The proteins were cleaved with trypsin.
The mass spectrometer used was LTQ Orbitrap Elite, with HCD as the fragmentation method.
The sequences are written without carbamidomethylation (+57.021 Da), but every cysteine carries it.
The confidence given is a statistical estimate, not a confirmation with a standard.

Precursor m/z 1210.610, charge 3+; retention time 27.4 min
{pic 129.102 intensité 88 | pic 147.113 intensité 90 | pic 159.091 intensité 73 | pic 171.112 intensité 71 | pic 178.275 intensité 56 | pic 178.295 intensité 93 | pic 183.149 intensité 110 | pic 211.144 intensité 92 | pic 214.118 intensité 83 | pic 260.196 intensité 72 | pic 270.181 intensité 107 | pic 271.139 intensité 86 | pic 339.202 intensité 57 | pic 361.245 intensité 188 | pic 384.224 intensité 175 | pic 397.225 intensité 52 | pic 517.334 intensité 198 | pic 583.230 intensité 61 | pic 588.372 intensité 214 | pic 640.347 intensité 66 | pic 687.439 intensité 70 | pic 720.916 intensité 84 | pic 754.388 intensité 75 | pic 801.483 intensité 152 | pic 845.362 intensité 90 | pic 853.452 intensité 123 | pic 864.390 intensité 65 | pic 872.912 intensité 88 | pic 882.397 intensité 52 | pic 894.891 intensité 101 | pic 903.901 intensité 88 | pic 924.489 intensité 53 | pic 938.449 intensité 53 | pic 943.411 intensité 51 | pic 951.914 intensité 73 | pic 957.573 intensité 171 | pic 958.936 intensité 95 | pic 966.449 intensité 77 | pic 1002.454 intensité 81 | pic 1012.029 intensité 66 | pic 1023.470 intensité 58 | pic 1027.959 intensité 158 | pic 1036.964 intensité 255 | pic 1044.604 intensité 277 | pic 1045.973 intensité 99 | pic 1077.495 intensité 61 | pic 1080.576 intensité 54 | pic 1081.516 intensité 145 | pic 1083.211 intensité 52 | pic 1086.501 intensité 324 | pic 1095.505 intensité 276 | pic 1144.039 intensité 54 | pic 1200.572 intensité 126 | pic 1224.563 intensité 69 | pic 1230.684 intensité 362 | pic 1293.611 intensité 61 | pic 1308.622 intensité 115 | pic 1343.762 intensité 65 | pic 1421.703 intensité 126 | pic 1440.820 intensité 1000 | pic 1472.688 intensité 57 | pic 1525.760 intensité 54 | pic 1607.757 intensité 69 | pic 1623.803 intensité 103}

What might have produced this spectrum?
LGVNPTSCHGWVLGEHGDSSVPIWSGVNVAGVTLK
Assignment confidence: 0.99

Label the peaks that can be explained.
| m/z | ion |
|---|---|
| 147.113 | y1+ +K |
| 260.196 | y2+ +L |
| 361.245 | y3+ +T |
| 517.334 | y5+ +GV |
| 588.372 | y6+ +A |
| 687.439 | y7+ +V |
| 801.483 | y8+ +N |
| 957.573 | y10+ +GV |
| 1044.604 | y11+ +S |
| 1230.684 | y12+ +W |
| 1343.762 | y13+ +I |
| 1440.820 | y14+ +P |
| 720.916 | y14++ |
| 1012.029 | y20++ |
| 1623.803 | y31++ |
| 171.112 | b2+ +LG |
| 270.181 | b3+ +V |
| 384.224 | b4+ +N |
| 966.449 | b9+ |
| 1023.470 | b10+ +G |
| 1308.622 | b12+ +WV |
| 1421.703 | b13+ +L |
| 1607.757 | b15+ +GE |
| 872.912 | b16++ +H |
| 958.936 | b18++ +GD |
| 1002.454 | b19++ +S |
| 1045.973 | b20++ +S |
| 1095.505 | b21++ +V |
| 1144.039 | b22++ +P |
| 1200.572 | b23++ +I |
| 1293.611 | b24++ +W |
| 129.102 | y1-H2O+ |
| 1036.964 | b20-H2O++ |
| 1086.501 | b21-H2O++ |
| 938.449 | a9+ |
| 183.149 | int PI-CO |
| 211.144 | int PI |
| 214.118 | int VN |
| 271.139 | int GVN |
| 397.225 | int PIW |
| 583.230 | int PTSCH |
| 640.347 | int PIWSGV |
| 159.091 | imm(W) |

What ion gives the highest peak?
m/z 1440.820, ion y14+, the last 14 residues (PIWSGVNVAGVTLK), charge 1+.

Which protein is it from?
L-lactate dehydrogenase C chain (Ldhc, P00342), residues 178 to 212.